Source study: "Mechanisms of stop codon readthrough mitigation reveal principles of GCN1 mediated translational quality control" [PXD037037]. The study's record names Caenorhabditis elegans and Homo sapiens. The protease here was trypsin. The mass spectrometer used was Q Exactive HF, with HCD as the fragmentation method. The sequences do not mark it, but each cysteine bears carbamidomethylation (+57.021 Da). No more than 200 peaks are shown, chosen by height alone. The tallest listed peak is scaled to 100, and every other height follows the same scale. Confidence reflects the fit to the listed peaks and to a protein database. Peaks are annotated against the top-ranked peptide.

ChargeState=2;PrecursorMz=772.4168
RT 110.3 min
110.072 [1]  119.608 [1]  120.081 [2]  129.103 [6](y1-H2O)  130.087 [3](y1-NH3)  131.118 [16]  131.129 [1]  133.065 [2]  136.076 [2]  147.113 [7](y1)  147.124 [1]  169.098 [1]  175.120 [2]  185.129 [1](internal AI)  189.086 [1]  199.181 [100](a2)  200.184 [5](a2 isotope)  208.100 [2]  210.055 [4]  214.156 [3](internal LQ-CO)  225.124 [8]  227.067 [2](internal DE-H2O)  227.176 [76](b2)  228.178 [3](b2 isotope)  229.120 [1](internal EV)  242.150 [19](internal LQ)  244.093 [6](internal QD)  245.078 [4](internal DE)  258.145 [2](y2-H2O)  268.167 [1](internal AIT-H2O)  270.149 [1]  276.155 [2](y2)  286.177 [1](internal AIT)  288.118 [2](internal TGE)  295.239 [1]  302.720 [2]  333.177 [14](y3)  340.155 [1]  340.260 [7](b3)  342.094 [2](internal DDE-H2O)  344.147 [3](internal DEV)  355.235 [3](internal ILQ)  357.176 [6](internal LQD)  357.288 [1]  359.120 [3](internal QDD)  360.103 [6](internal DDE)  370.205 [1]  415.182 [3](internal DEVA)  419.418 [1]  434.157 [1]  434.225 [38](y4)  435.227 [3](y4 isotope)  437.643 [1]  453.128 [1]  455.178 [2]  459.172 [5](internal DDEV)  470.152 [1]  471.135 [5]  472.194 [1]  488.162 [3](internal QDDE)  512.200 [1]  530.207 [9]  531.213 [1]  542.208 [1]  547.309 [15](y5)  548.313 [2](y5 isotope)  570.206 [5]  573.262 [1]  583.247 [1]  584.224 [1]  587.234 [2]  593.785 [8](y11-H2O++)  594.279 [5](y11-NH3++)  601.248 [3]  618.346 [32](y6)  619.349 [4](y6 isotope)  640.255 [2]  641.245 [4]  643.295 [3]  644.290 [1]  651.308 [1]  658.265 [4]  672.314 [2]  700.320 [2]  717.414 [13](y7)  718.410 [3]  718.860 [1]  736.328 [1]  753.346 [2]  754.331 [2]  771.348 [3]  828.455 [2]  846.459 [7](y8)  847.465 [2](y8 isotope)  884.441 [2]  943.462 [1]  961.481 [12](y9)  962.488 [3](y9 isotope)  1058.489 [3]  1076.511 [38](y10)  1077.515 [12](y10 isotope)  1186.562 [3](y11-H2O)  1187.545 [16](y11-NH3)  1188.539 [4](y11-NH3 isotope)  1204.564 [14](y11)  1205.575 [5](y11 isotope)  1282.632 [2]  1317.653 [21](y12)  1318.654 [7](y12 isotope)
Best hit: LILQDDEVAITGEK
Confidence in the match: 0.99
Modified residues: none
Molecular formula: C67H114N16O25
Calculated monoisotopic mass: 1542.8141 Da
Explained intensity: 81%
Bond coverage: 12 of 13
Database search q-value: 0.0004
Peptide ends: one end was not made by the enzyme